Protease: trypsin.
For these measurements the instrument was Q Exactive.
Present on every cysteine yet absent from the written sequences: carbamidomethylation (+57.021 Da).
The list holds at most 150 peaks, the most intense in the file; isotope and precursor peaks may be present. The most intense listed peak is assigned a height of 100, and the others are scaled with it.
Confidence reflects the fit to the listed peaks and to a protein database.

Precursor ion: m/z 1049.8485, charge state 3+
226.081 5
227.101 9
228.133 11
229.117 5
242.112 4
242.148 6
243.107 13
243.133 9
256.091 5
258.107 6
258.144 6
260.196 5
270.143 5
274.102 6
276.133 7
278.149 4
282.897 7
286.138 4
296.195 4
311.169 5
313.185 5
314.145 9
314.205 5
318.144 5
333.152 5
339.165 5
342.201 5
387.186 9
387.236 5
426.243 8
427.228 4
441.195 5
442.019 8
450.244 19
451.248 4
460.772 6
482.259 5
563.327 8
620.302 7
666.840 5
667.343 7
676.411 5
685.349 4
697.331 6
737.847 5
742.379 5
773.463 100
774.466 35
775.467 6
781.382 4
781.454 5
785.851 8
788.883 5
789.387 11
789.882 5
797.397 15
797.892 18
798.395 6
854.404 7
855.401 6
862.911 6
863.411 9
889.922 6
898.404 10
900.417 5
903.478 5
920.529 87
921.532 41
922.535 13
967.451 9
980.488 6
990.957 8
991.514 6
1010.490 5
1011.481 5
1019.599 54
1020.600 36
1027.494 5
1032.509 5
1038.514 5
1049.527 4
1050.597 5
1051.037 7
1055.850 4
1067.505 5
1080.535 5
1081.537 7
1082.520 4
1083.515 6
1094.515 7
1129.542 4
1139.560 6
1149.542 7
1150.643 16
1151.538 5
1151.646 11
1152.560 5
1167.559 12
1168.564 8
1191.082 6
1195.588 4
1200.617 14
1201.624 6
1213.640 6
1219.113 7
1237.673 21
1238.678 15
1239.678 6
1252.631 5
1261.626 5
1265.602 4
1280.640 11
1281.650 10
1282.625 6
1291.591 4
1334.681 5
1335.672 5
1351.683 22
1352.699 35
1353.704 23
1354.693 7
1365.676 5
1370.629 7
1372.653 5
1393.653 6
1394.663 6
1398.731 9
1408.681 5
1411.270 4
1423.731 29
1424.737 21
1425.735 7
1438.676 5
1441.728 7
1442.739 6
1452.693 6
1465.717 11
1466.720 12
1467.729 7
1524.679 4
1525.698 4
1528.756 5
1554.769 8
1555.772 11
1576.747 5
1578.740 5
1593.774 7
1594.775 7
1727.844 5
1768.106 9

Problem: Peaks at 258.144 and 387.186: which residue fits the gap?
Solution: Observed 129.042, residue mass 129.043, matched to glutamate (E).

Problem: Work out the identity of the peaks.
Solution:
450.244	y3
563.327	y4
676.411	y5
773.463	y6
387.236	y6²⁺
920.529	y7
460.772	y7²⁺
1019.599	y8
1150.643	y9
1237.673	y10
1352.699	y11
1423.731	y12
1554.769	y13
258.144	b3
387.186	b4
1038.514	b10
1167.559	b11
1280.640	b12
1351.683	b13
1465.717	b14
1593.774	b15
797.397	b15²⁺
862.911	b16²⁺
1334.681	y11-H2O
1335.672	y11-NH3
482.259	b5-H2O
1149.542	b11-H2O
667.343	b13-H2O²⁺
1576.747	b15-NH3
788.883	b15-NH3²⁺
854.404	b16-NH3²⁺
889.922	b17-NH3²⁺
990.957	b19-NH3²⁺
1139.560	a11
228.133	int. LN
242.148	int. IQ
243.107	int. NQ
243.133	int. EL
256.091	int. ADS-H2O
274.102	int. ADS
276.133	int. QF
286.138	int. VGE
314.145	int. ANQ
318.144	int. SMV
427.228	int. LANQ
451.248	y3 iso1
774.466	y6 iso1
775.467	y6 iso2
797.892	b15²⁺ iso1
798.395	b15²⁺ iso2
863.411	b16²⁺ iso1
921.532	y7 iso1
922.535	y7 iso2
1020.600	y8 iso1
1151.646	y9 iso1
1168.564	b11 iso1
1238.678	y10 iso1
1239.678	y10 iso2
1281.650	b12 iso1
1353.704	y11 iso1
1424.737	y12 iso1
1425.735	y12 iso2
1466.720	b14 iso1
1467.729	b14 iso2
1555.772	y13 iso1
1594.775	b15 iso1

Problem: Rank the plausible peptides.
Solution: TVGELNSLHSELANQMADSMVFPLIQFR
Match confidence: 0.90
Other candidates: none in contention

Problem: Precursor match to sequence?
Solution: The theoretical value, m/z 1049.8582, yields a relative error of -9.3 ppm.

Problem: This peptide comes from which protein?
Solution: DCC-interacting protein 13-beta (APPL2, A0A671YMC7), residues 153 to 180.

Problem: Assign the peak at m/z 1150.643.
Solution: The ion y9 gives the peak at m/z 1150.643; it corresponds to the last 9 residues (MVFPLIQFR), charge 1+.

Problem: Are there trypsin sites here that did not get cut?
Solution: The peptide contains none.